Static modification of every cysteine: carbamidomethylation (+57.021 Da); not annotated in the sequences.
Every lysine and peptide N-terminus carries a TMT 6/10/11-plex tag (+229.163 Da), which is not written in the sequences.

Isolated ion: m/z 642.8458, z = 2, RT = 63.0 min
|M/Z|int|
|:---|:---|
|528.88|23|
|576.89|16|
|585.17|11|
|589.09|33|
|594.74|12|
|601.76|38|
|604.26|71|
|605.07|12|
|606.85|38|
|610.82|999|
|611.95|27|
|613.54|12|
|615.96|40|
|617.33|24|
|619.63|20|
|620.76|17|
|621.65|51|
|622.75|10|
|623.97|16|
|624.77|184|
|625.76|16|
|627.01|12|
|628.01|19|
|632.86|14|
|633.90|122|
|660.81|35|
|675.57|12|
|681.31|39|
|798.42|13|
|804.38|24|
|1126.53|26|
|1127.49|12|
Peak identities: -
Top candidate: no reliable match

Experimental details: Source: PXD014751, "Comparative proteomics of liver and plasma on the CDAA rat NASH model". Sample species: Rattus norvegicus. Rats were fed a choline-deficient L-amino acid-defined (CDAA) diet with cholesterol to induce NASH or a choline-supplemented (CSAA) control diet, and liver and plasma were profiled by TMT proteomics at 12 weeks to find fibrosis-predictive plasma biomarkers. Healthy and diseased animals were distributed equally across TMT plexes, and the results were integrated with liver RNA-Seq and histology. The proteins had been digested by trypsin. Instrument used: Orbitrap Fusion Lumos. Fragmentation used: CID. MS2 resolution: low (0.5 m/z tolerance).